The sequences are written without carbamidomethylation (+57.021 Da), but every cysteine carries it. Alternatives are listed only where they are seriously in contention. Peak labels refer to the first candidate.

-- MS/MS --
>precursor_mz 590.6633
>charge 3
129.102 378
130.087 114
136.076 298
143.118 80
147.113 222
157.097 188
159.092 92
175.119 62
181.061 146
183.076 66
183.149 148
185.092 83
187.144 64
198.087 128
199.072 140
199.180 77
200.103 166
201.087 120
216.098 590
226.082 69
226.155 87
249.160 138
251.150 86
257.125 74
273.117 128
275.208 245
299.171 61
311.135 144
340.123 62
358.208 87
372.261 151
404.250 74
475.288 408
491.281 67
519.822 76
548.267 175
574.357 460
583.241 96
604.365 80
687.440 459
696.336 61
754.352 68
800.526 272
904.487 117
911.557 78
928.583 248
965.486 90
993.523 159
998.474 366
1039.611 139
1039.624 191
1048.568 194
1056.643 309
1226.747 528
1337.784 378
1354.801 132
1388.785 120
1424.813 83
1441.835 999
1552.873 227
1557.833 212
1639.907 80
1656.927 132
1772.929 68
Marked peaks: 147.113 y1, 275.208 y2, 404.250 y3, 475.288 y4, 574.357 y5, 687.440 y6, 800.526 y7, 928.583 y8, 1056.643 y9, 1226.747 y11, 1354.801 y12, 1441.835 y13, 1656.927 y15, 201.087 b2, 129.102 y1-H2O, 130.087 y1-NH3, 911.557 y8-NH3, 1039.611 y9-NH3, 519.822 y9-H2O++, 1337.784 y12-NH3, 1424.813 y13-NH3, 1552.873 y14-NH3, 1639.907 y15-NH3, 183.076 b2-H2O, 311.135 b3-H2O, 583.241 b6-H2O, 696.336 b7-H2O, 198.087 int. SQ-H2O, 216.098 int. SQ, 257.125 int. QQ, 273.117 int. SQG, 299.171 int. QGI
Call: [Acetyl]-ASQSQGIQQLLVAEKK (99%)
PTMs: acetylation on the N-terminus
Theoretical neutral mass: 1768.9683 Da
Error: -0.1 ppm
Matched intensity: 65%
Bonds covered: 14 of 15
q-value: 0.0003
Species: Nematostella vectensis
Observed mass: 1768.968 Da
Order taken from the database: G6-I7

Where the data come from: The sample was sourced from Nematostella vectensis. The protease here was trypsin. The spectra were recorded on Q Exactive. Processing: isotope clusters collapsed and converted to charge 1; other peaks left as measured.